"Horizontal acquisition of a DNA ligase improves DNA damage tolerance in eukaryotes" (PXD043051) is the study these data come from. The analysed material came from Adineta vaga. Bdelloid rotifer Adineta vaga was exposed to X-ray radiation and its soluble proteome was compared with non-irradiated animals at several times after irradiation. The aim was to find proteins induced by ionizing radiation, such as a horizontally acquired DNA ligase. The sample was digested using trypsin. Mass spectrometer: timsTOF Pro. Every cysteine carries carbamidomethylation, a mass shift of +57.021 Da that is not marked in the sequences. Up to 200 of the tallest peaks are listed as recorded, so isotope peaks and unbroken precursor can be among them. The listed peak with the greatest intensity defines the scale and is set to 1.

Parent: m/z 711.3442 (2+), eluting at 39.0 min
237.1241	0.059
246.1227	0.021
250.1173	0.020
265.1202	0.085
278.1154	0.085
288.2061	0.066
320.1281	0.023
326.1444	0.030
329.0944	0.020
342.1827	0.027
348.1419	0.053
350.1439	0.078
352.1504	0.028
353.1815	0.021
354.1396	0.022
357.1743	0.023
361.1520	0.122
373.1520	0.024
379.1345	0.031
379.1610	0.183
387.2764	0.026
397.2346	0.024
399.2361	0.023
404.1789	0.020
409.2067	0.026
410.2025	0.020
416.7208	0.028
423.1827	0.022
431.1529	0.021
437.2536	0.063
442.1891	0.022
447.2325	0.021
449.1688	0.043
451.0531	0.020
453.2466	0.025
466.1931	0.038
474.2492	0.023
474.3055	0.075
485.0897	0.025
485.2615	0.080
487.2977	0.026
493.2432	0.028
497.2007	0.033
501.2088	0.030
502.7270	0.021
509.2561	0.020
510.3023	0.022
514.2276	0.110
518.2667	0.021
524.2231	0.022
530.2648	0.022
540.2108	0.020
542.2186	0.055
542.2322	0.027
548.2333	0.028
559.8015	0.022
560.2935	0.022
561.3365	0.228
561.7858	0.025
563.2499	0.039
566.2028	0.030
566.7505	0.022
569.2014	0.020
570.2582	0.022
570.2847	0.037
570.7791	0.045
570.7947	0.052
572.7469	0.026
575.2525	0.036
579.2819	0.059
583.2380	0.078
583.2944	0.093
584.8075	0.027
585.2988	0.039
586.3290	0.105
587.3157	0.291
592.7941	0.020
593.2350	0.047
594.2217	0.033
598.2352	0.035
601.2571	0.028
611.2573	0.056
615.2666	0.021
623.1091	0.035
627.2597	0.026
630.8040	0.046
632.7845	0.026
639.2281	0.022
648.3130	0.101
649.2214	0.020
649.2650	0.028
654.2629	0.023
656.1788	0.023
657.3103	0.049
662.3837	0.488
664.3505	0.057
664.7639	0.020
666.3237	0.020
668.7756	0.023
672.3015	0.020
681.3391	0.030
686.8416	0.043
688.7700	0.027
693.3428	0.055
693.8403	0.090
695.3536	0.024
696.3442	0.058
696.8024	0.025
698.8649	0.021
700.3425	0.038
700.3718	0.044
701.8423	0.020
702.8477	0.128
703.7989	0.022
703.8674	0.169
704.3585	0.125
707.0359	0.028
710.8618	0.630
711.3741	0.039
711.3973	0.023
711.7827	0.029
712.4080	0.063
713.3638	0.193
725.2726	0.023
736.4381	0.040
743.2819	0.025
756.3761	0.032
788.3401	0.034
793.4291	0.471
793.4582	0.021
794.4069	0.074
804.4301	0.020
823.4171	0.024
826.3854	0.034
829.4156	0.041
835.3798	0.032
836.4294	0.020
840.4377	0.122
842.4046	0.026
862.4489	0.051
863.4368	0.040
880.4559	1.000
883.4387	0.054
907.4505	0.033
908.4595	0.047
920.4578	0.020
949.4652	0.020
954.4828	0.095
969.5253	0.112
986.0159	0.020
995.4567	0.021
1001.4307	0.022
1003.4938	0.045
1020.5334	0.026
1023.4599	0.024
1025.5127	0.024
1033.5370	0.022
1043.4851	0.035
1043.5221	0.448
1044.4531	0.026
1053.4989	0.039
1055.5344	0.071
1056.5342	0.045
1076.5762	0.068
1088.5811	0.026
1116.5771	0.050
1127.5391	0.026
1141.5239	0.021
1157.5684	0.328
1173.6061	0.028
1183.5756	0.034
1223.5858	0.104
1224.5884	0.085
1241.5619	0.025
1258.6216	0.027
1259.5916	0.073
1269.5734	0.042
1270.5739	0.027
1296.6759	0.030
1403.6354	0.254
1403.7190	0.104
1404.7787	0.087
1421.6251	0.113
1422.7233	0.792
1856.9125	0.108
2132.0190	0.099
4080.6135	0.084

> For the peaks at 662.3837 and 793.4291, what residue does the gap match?
The step is 131.0454; methionine (M) has residue mass 131.0405 and matches it.

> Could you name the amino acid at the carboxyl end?
Arginine, symbol R.

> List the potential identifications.
YTNYSMTSSVIR
Match probability: 0.99
Lower-ranked matches: none found

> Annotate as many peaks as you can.
880.4559,y8
662.3837,y6
793.4291,y7
1043.5221,y9
1157.5684,y10
561.3365,y5
379.1610,b3
361.1520,b3-18
514.2276,a4
265.1202,b2
474.3055,y4
288.2061,y2
579.2819,y10^2
237.1241,a2
611.2573,b5-18
542.2186,b4
862.4489,y8-18
570.7791,y10-17^2
863.4368,y8-17
466.1931,int TNYS
570.2847,y10-18^2
1258.6216,y11
387.2764,y3
743.2819,b6-17
1241.5619,y11-17
1025.5127,y9-18
320.1281,int SMT
524.2231,b4-18

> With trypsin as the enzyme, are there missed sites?
It has none.

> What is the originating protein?
Protein LTV1 homolog (EDS130_LOCUS29818, A0A815CN26, Adineta ricciae), residues 265 to 276 (other genes whose proteins hold it: 9).

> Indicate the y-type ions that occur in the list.
y2, y3, y4, y5, y6, y7, y8, y9, y10 and y11.

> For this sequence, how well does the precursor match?
Error in ppm: +5.8 (calculated m/z 711.3401).